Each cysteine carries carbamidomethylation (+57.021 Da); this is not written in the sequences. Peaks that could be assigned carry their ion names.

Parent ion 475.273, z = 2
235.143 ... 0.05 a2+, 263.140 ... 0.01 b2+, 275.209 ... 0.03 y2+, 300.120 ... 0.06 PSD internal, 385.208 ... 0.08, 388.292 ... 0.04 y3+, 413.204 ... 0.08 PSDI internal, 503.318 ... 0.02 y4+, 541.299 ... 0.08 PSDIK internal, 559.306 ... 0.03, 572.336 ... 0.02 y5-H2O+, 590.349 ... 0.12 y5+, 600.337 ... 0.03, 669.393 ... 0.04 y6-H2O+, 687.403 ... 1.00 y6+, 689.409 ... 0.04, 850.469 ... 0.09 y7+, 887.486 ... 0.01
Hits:
#1 VYPSDIKK - high
Mods: none
Explained intensity: 89%
Bonds covered: 6 of 7
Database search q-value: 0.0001
Measured neutral mass: 948.531 Da
Stretches of unproven order: none

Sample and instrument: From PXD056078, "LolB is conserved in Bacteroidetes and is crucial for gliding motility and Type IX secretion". The sample analysed here came from Flavobacterium johnsoniae. Enzyme used for proteolysis: trypsin. Instrument of acquisition: timsTOF Pro.